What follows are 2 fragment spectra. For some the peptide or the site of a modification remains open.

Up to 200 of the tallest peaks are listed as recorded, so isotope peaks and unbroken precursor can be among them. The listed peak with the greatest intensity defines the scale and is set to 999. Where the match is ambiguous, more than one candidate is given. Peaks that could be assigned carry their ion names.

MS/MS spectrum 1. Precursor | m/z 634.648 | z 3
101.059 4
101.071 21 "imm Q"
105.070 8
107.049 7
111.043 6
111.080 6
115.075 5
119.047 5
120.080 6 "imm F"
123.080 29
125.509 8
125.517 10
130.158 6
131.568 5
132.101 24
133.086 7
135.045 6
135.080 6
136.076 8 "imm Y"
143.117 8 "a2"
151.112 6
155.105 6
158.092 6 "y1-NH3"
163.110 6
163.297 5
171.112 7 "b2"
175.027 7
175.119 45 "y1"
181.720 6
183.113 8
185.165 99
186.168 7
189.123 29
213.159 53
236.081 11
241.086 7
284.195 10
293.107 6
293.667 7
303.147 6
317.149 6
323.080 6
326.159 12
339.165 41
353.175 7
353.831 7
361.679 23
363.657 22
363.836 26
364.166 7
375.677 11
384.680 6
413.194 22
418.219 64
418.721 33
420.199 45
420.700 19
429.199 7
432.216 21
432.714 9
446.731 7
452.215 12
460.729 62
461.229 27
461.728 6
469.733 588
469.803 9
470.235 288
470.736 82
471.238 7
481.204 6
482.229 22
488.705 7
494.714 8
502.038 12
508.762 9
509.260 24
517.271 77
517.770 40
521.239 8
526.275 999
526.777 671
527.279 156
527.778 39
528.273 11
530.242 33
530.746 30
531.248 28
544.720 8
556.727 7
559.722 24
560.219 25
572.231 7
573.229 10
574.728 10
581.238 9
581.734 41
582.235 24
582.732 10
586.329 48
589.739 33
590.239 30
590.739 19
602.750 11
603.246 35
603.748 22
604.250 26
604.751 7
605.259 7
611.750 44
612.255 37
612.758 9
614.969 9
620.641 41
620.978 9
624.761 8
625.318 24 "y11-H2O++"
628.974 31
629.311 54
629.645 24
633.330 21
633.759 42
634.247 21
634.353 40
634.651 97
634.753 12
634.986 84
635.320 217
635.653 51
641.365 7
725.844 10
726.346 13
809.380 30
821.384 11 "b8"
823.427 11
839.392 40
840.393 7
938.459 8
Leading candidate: LGYNANTSVLSFQAVC(cam)R as its M+2 isotope
How sure: 40%
Next best: n/a
Measured neutral mass: 1900.922 Da (M+2 peak)

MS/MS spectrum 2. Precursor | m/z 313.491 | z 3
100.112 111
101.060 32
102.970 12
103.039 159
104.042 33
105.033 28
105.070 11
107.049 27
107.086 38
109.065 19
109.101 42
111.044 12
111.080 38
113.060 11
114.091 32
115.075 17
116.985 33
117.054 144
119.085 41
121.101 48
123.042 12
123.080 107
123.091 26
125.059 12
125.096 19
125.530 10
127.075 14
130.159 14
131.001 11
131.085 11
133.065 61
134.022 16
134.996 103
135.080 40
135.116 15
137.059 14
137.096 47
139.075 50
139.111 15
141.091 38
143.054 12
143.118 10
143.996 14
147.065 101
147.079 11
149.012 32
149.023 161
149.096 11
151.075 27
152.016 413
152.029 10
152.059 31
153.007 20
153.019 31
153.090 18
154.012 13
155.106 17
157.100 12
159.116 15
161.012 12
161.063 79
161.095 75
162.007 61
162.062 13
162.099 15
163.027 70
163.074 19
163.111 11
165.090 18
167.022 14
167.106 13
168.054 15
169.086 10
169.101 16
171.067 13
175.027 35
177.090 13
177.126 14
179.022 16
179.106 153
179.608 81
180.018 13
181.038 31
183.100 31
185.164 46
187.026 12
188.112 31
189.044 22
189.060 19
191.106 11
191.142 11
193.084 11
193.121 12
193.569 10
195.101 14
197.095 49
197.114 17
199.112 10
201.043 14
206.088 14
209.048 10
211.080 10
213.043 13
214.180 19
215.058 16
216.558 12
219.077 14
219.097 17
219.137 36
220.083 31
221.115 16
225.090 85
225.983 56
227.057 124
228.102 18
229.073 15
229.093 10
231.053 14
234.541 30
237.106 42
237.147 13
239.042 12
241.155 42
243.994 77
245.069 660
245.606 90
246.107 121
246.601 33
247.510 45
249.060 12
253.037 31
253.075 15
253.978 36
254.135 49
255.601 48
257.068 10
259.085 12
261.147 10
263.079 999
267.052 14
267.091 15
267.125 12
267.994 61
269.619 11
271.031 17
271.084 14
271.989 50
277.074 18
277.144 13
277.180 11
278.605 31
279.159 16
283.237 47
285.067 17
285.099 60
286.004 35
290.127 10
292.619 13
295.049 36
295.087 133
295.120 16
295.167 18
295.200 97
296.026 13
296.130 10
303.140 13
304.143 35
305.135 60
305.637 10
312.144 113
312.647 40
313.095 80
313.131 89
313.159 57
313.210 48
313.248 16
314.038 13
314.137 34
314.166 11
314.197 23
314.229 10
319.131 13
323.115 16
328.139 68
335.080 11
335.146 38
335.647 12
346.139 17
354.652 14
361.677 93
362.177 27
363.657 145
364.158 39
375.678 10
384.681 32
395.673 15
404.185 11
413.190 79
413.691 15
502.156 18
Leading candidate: unknown
Measured neutral mass: 937.451 Da

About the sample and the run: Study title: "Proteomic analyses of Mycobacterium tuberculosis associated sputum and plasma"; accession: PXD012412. Species listed for the study: Mycobacterium tuberculosis and Homo sapiens. Sample conditions: material: blood plasma; extract: FASP tryptic digest. Digestion enzyme: trypsin. Measured on Q Exactive (HCD).